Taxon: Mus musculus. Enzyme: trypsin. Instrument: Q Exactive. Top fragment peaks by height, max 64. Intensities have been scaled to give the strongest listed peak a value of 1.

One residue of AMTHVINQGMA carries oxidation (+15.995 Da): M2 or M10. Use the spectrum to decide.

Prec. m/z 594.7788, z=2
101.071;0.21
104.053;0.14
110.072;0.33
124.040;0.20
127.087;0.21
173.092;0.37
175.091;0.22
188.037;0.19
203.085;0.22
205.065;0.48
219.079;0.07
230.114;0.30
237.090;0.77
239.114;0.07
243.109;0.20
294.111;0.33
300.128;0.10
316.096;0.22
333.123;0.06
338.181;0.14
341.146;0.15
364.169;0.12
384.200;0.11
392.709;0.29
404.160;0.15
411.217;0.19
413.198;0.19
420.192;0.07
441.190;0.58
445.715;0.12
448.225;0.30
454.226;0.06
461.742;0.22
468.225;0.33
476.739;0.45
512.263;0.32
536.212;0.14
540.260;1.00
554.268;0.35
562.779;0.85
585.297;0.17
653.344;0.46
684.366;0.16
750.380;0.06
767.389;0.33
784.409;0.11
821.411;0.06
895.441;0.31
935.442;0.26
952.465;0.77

The site is M10, and the peptide is written AMTHVINQGM(+15.99)A. y2 at 237.090, b4 at 441.190 and b5 at 540.260: consistent with M10, not with M2.

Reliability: almost certain, 99%
Ions assigned: [(237.090, "y2"), (294.111, "y3"), (536.212, "y5"), (203.085, "b2"), (441.190, "b4"), (540.260, "b5"), (653.344, "b6"), (767.389, "b7"), (384.200, "b7++"), (895.441, "b8"), (448.225, "b8++"), (952.465, "b9"), (476.739, "b9++"), (173.092, "y2-CH4SO"), (219.079, "y2-H2O"), (230.114, "y3-CH4SO"), (404.160, "y4-H2O"), (585.297, "y6-CH4SO"), (684.366, "y7-CH4SO"), (935.442, "b9-NH3"), (468.225, "b9-NH3++"), (175.091, "a2"), (413.198, "a4"), (512.263, "a5"), (562.779, "parent-CH4SO++"), (205.065, "internal-GM(+15.99)"), (239.114, "internal-TH"), (243.109, "internal-NQ"), (300.128, "internal-NQG"), (333.123, "internal-QGM(+15.99)"), (338.181, "internal-THV"), (101.071, "imm Q"), (104.053, "imm M"), (110.072, "imm H")]